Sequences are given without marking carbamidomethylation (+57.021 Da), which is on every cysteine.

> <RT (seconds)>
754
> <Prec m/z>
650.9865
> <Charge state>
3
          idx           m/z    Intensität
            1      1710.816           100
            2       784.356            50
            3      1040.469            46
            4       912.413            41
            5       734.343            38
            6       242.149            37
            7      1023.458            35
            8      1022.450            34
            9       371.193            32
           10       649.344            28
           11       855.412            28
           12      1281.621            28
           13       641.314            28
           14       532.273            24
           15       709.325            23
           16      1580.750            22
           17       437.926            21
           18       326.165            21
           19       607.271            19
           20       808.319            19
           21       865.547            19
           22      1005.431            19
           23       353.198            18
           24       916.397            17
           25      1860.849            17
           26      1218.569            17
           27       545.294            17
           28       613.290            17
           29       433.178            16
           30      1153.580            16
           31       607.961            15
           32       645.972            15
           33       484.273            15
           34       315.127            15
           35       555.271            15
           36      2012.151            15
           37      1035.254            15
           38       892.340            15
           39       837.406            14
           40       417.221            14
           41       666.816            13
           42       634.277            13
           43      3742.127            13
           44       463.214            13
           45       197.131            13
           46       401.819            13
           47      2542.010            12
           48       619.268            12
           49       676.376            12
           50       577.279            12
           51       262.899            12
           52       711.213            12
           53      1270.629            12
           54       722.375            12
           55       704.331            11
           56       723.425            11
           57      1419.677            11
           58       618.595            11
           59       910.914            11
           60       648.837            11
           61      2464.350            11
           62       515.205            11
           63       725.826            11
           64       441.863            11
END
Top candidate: IQEIADGAIQQHDDLER
Confidence: near certain, 99%
Other candidates: none close
Precursor mass error: -3.4 ppm | Explained intensity: 43% | Bonds covered: 10 of 16 | Protein match: Transducer protein Htr6 (htr6, B0R461) | Residues: 496-512 | Organism: Halobacterium salinarum | Precursor neutral mass: 1949.938 Da
Peak annotations: [(532.273, "y4"), (784.356, "y6"), (912.413, "y7"), (1040.469, "y8"), (1153.580, "y9"), (577.279, "y9²⁺"), (1281.621, "y11"), (641.314, "y11²⁺"), (734.343, "y13²⁺"), (1580.750, "y14"), (855.412, "y15²⁺"), (613.290, "y16³⁺"), (242.149, "b2"), (371.193, "b3"), (484.273, "b4"), (1419.677, "b13"), (1022.450, "y8-H2O"), (1023.458, "y8-NH3"), (725.826, "y13-NH3²⁺"), (910.914, "y16-NH3²⁺"), (315.127, "internal ADGA")]

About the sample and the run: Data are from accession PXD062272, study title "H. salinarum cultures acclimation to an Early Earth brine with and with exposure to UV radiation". Sample: Halobacterium salinarum NRC-1. The study tests whether acclimation of Halobacterium salinarum to Early Earth and Mars analogue brines changes cell envelope composition and affects how well envelope proteins survive UV irradiation in brine. Cell envelope extracts from control and brine-acclimated cultures were incubated in a chaotropic brine (E2), with or without UV exposure, and their proteins were profiled by LC-MS/MS. Experimental condition: strain: NRC-1; material: cell envelope extract; extract: cell envelope proteins, tryptic digest. The digesting enzyme was trypsin. Acquisition was done on maXis.